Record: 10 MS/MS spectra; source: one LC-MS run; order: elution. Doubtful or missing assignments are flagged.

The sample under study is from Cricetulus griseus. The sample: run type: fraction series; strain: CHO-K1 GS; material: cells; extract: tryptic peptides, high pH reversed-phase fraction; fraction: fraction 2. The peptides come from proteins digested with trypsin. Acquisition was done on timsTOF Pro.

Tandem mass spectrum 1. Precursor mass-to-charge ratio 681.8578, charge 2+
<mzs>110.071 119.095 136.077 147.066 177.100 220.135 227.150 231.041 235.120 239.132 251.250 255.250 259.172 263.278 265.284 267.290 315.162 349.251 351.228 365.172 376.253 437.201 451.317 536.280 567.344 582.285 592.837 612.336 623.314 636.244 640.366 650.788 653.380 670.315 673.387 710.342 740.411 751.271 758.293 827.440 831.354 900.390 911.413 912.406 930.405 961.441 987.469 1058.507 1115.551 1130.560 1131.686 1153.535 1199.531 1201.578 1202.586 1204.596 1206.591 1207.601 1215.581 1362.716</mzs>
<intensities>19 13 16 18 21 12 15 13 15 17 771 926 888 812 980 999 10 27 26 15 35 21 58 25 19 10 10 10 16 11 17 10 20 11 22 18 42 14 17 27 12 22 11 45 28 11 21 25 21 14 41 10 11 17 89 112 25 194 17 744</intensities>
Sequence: (tmtpro)-AC(cam)SSSDK(tmtpro) (prob. 0.90)
PTMs: a TMTpro tag on the N-terminus, carbamidomethylation on C2 and a TMTpro tag on K7 | Theoretical neutral mass: 1361.7106 Da | Intensity explained: 14% | Bonds covered: 5 of 6
Annotated peaks: {"prec": 1362.716, "y_1": 451.317, "b_6": 912.406, "y_4": 740.411, "b_1": 376.253, "y_5": 827.440, "b_2": 536.280, "y_6": 987.469, "y_3": 653.380, "b_4": 710.342, "b_3": 623.314}

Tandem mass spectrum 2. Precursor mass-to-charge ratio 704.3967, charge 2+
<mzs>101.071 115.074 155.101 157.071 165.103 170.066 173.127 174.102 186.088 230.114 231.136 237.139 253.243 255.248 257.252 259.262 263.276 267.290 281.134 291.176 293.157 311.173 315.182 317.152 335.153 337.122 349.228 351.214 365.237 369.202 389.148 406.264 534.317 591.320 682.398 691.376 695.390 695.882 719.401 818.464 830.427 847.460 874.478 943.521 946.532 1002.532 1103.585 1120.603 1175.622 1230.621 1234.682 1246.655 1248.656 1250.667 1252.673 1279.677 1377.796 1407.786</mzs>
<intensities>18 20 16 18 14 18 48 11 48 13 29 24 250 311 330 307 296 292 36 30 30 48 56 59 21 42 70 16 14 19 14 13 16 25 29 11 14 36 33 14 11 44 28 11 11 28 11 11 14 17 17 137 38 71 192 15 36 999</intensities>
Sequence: (tmtpro)-TQGQQVSSLR (prob. 0.90)
PTMs: a TMTpro tag on the N-terminus | Theoretical neutral mass: 1406.7802 Da | Intensity explained: 29% | Bonds covered: 6 of 9 | Species: Cricetulus griseus
Annotated peaks: {"prec": 1407.786, "b_5": 847.460, "prec-NH3^2+": 695.882, "b_4": 719.401, "y_8": 874.478, "y_9": 1002.532, "imm Q": 101.071, "b_2": 534.317, "prec-H2O^2+": 695.390, "b_1": 406.264, "b_5-NH3": 830.427, "b_8": 1120.603, "b_6": 946.532}

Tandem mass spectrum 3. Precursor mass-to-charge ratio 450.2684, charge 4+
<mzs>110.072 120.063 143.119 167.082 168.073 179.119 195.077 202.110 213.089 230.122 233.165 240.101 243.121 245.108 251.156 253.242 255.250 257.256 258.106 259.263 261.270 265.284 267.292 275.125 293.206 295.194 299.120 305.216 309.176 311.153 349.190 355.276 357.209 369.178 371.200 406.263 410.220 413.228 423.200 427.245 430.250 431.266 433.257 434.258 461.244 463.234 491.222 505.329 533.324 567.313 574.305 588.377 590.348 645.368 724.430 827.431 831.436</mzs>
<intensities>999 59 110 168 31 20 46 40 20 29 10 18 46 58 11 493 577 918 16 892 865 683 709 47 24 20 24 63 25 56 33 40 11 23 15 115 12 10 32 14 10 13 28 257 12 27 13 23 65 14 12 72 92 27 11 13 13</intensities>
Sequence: (tmtpro)-EVGIQEIHHK(tmtpro) (prob. 0.90)
PTMs: a TMTpro tag on the N-terminus and a TMTpro tag on K10 | Theoretical neutral mass: 1797.0394 Da | Intensity explained: 21% | Bonds covered: 4 of 9 | Species: Cricetulus griseus
Annotated peaks: {"imm H": 110.072, "b_1": 434.258, "a_1": 406.263, "b_3": 590.348, "y_2": 588.377, "b_2": 533.324, "intact tag": 305.216, "a_2": 505.329}

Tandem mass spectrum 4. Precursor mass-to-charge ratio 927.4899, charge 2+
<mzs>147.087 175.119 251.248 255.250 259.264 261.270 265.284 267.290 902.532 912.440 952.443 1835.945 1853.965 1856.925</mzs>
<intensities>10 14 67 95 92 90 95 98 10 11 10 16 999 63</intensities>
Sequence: (tmtpro)-AVLAQDQYSEQAAR (prob. 0.60)
Annotated peaks: {"prec": 1853.965, "y_1": 175.119, "y_8": 952.443, "b_6": 902.532}

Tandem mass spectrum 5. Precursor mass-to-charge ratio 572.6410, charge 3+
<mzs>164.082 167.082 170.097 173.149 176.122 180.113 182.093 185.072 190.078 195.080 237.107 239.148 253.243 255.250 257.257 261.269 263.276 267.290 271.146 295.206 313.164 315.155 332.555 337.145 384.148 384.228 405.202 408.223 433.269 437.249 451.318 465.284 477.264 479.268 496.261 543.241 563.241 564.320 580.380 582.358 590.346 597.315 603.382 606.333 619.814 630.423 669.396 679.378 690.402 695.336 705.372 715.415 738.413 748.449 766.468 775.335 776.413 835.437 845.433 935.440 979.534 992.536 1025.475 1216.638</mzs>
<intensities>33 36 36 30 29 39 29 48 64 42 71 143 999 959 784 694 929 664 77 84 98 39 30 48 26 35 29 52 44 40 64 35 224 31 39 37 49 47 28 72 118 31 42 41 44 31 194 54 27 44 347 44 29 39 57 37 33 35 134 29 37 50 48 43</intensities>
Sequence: (tmtpro)-GDLDASSPSMK(tmtpro) (prob. 0.90)
PTMs: a TMTpro tag on the N-terminus and a TMTpro tag on K11 | Theoretical neutral mass: 1714.9057 Da | Intensity explained: 14% | Bonds covered: 7 of 10
Annotated peaks: {"b_4": 705.372, "b_2": 477.264, "y_3": 669.396, "b_6-H2O": 845.433, "b_3": 590.346, "y_2": 582.358, "y_1": 451.318, "b_5": 776.413}

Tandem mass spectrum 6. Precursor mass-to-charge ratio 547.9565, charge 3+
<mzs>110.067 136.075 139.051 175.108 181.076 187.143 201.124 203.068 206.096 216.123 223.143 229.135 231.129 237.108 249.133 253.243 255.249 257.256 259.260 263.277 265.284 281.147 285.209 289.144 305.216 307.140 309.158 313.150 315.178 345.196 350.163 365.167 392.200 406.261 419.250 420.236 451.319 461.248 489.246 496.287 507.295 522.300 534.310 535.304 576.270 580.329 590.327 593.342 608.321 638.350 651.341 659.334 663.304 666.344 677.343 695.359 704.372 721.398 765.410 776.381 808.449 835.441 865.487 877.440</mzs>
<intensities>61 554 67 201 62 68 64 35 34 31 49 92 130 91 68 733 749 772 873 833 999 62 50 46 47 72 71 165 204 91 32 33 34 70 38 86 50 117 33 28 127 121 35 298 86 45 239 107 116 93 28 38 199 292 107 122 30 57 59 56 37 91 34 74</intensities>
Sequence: (tmtpro)-TEMVTISDASQR (prob. 0.90)
PTMs: a TMTpro tag on the N-terminus | Theoretical neutral mass: 1640.8364 Da | Intensity explained: 15% | Bonds covered: 8 of 11 | Species: Cricetulus griseus
Annotated peaks: {"b_2": 535.304, "b_3": 666.344, "y_6": 663.304, "y_4^2+": 231.129, "y_4": 461.248, "a_3": 638.350, "y_5": 576.270, "y_8": 877.440, "b_1": 406.261, "b_4": 765.410, "y_7": 776.381, "intact tag": 305.216}
Likely co-fragmented peptide: (tmtpro)-DSTSLNQAALYR, charge 3, m/z 548.30; its peaks: y_4 522.300, y_5 593.342, b_3 608.321, y_6 721.398, y_7 835.441

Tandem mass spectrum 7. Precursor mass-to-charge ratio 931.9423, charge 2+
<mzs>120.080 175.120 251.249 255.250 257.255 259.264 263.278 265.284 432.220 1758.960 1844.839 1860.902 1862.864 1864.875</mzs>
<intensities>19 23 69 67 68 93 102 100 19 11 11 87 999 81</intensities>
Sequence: (tmtpro)-YAC(cam)FQVENDQER (prob. 0.60)
Annotated peaks: {"prec": 1862.864, "y_1": 175.120, "y_3": 432.220, "imm F": 120.080}

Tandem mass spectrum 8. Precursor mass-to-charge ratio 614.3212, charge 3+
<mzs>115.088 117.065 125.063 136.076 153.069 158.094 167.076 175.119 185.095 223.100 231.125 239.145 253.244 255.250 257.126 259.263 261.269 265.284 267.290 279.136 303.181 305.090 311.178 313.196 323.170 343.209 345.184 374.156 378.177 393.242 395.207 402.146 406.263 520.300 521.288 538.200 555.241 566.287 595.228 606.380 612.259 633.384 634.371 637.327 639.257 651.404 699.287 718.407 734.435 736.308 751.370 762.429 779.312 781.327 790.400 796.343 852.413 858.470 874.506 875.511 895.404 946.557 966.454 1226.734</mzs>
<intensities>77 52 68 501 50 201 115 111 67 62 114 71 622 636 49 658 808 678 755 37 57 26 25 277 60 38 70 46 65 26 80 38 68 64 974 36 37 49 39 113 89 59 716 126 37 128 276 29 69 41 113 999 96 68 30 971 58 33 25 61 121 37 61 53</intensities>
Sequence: (tmtpro)-TDIQIAVPSGC(cam)YGR (prob. 0.99)
PTMs: a TMTpro tag on the N-terminus and carbamidomethylation on C11 | Theoretical neutral mass: 1839.9474 Da | Intensity explained: 47% | Bonds covered: 12 of 13
Annotated peaks: {"b_4": 762.429, "b_2": 521.288, "y_7": 796.343, "b_3": 634.371, "imm Y": 136.076, "y_6": 699.287, "y_1-NH3": 158.094, "y_8": 895.404, "a_3": 606.380, "y_1": 175.119, "y_7-NH3": 779.312, "y_5": 612.259, "y_3": 395.207, "a_4": 734.435, "b_1": 406.263, "y_3-NH3": 378.177, "y_9": 966.454, "b_5": 875.511, "y_5-NH3": 595.228, "internal PSGC(cam)": 402.146, "b_6": 946.557, "y_4": 555.241, "y_4-NH3": 538.200, "internal SGC(cam)": 305.090}

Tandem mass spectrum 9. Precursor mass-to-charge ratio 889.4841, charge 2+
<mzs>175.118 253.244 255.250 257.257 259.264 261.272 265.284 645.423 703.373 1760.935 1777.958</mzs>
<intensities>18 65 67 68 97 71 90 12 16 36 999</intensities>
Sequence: (tmtpro)-NLLLSDDQLEASR (prob. 0.90)
PTMs: a TMTpro tag on the N-terminus | Theoretical neutral mass: 1776.9542 Da | Intensity explained: 68% | Bonds covered: 3 of 12 | Species: Cricetulus griseus
Annotated peaks: {"prec": 1777.958, "y_1": 175.118, "y_6": 703.373, "b_3": 645.423}

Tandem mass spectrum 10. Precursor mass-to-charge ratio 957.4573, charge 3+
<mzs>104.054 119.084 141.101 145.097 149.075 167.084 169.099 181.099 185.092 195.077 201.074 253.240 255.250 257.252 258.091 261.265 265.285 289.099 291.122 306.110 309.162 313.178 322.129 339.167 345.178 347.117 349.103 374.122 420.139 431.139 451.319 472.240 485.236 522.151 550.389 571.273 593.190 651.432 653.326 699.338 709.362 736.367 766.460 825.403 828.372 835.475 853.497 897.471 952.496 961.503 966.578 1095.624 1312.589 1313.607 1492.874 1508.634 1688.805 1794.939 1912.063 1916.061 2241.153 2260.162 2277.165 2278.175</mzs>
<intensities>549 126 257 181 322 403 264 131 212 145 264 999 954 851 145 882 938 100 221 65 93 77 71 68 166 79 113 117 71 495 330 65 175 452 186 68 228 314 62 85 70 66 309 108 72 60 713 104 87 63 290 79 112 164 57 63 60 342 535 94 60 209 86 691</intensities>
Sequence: (ac)-MMC(cam)GAPSATQPATAETQEISDTVK(tmtpro) (prob. 0.90)
PTMs: acetylation on the N-terminus, carbamidomethylation on C3 and a TMTpro tag on K24 | Theoretical neutral mass: 2869.3468 Da | Intensity explained: 33% | Bonds covered: 11 of 23 | Species: Cricetulus griseus
Annotated peaks: {"y_5": 853.497, "y_19": 2278.175, "imm M": 104.054, "b_4": 522.151, "y_1": 451.319, "y_3": 651.432, "y_4": 766.460, "y_6": 966.578, "b_5": 593.190, "y_19-H2O": 2260.162, "y_2": 550.389, "internal PSATQ": 485.236, "y_14^2+": 897.471, "internal C(cam)GA": 289.099, "y_15-H2O^2+": 952.496, "y_7": 1095.624, "internal MC(cam)GA": 420.139, "internal PATAET": 571.273, "internal TQEI": 472.240, "y_15^2+": 961.503, "y_5-H2O": 835.475}